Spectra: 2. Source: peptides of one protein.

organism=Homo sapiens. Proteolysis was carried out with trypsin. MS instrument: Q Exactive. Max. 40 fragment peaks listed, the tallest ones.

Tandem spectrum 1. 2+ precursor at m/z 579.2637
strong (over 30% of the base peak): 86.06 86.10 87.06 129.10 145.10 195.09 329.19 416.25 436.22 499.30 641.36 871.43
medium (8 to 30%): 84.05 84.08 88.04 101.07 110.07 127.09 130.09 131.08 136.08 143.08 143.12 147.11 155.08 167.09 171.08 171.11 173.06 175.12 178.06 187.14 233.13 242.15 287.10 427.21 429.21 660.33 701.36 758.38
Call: DGNP[+15.9949]GSDGLPGR (0.90)
Annotation:
ion	m/z
imm L/I	86.10
imm N	87.06
a1	88.04
b2	173.06
y1	175.12
b3	287.10
y3	329.19
y9-H2O++	427.21
y9++	436.22
y5	499.30
y7	701.36
y8	758.38
y9	871.43

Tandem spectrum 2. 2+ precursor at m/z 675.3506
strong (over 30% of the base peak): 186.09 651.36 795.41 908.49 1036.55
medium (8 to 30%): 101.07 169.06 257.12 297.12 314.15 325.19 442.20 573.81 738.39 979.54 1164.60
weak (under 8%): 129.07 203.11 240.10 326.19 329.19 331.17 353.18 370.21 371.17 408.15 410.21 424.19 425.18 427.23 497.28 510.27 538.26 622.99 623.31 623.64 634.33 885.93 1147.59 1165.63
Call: GQQGAIGSPGPAGPR (0.99)
Annotation:
ion	m/z
imm Q	101.07
int GA	129.07
b2-NH3	169.06
b2	186.09
int QQ	257.12
b3-NH3	297.12
b3	314.15
y7++	326.19
y3	329.19
int QGAI	370.21
b4	371.17
b5-H2O	424.19
b5-NH3	425.18
b5	442.20
y5	497.28
y12-NH3++	510.27
b6-NH3	538.26
y13-H2O++	573.81
y7-NH3	634.33
y7	651.36
y8	738.39
y9	795.41
y10	908.49
y11	979.54
y12	1036.55
y13-NH3	1147.59
y13	1164.60

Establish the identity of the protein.
Collagen alpha-1(III) chain (COL3A1, P02461).

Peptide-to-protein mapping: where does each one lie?
DGNPGSDGLPGR (1013-1024), GQQGAIGSPGPAGPR (1125-1139).

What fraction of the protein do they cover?
They cover 2% of the protein, 27 of its 1466 residues.